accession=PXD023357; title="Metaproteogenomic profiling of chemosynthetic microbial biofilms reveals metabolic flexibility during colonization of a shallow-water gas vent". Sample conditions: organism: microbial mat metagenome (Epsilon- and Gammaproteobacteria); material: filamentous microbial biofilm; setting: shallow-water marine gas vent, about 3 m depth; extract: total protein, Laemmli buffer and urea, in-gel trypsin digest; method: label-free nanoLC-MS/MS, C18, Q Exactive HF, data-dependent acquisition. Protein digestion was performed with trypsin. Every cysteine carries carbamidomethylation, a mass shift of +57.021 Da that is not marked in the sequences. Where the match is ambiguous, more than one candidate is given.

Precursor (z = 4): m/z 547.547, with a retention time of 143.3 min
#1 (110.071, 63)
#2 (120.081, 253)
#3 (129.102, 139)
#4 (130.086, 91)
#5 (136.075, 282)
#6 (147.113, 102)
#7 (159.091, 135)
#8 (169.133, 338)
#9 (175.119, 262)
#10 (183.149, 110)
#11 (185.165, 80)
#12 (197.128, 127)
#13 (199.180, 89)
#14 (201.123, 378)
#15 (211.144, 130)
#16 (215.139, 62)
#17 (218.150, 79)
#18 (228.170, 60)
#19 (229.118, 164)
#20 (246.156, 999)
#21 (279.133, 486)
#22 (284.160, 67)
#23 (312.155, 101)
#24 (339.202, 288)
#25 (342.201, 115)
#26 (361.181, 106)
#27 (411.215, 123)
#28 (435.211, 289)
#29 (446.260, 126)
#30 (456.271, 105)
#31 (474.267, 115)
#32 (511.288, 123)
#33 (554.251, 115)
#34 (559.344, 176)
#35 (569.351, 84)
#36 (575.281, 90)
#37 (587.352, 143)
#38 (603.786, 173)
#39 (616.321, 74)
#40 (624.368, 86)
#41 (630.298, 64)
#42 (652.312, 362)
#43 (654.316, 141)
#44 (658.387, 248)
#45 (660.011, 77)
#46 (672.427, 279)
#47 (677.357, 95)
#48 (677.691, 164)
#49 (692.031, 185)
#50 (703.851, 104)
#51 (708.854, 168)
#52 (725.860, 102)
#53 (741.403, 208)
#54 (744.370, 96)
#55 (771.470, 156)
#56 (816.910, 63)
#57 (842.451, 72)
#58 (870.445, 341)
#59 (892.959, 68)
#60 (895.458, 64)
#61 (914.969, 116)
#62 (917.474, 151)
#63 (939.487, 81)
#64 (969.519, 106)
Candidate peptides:
1. IPVSGAVIVTTPQDIALLDAR with a calcium ion in place of two protons (+37.947 Da) (unlocalised) 90%
Annotation:
| m/z | ion |
|---|---|
| 175.119 | y1+ |
| 246.156 | y2+ |
| 361.181 | y3+ |
| 474.267 | y4+ |
| 587.352 | y5+ |
| 658.387 | y6+ |
| 771.470 | y7+ |
| 575.281 | y10++ |
| 725.860 | y13++ |
| 939.487 | y18++ |
| 211.144 | b2+ |
| 624.368 | b7+ |
| 183.149 | a2+ |
| 284.160 | PVS internal |
| 342.201 | LLD internal |
| 511.288 | PVSGAV internal |